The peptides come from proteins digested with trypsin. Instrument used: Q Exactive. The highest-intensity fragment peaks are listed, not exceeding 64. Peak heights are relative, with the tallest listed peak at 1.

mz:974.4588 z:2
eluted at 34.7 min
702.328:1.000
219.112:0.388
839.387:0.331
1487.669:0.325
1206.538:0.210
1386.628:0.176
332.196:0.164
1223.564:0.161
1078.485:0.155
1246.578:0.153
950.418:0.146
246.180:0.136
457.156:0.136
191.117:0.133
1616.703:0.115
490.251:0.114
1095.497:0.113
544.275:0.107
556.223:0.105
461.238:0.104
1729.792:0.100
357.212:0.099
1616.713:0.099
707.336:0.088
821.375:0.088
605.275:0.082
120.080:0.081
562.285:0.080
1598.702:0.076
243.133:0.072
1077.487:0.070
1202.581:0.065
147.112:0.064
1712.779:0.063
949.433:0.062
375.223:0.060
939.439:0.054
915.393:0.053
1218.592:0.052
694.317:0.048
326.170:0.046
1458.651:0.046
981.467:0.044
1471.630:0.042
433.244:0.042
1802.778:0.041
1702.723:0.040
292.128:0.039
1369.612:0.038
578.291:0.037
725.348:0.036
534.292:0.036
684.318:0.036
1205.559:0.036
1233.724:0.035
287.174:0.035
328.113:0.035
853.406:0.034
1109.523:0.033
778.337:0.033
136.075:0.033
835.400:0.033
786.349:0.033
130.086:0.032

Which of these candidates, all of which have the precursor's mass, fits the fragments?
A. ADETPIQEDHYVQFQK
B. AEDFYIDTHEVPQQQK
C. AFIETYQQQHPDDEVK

It is C, AFIETYQQQHPDDEVK. Matched b and y ions per candidate: 1 for A, 1 for B and 24 for C.

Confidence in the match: 0.99
Fragment ions: 120.080 is imm F, 130.086 is y1-NH3, 136.075 is imm Y, 147.112 is y1, 191.117 is a2, 219.112 is b2, 243.133 is int(IE), 246.180 is y2, 292.128 is int(YQ), 328.113 is int(PDD), 332.196 is b3, 357.212 is y3-H2O, 375.223 is y3, 433.244 is a4, 457.156 is int(PDDE), 461.238 is b4, 490.251 is y4, 534.292 is a5, 544.275 is b5-H2O, 556.223 is int(PDDEV), 562.285 is b5, 605.275 is y5, 684.318 is y6-H2O, 702.328 is y6, 707.336 is b6-H2O, 725.348 is b6, 778.337 is b13-H2O 2+, 821.375 is y7-H2O, 835.400 is b7-H2O, 839.387 is y7, 853.406 is b7, 949.433 is y8-H2O, 950.418 is y8-NH3, 981.467 is b8, 1077.487 is y9-H2O, 1078.485 is y9-NH3, 1095.497 is y9, 1109.523 is b9, 1205.559 is y10-H2O, 1206.538 is y10-NH3, 1218.592 is a10, 1223.564 is y10, 1246.578 is b10, 1386.628 is y11, 1458.651 is b12, 1487.669 is y12, 1598.702 is y13-H2O, 1616.713 is y13, 1702.723 is b14, 1712.779 is y14-NH3, 1729.792 is y14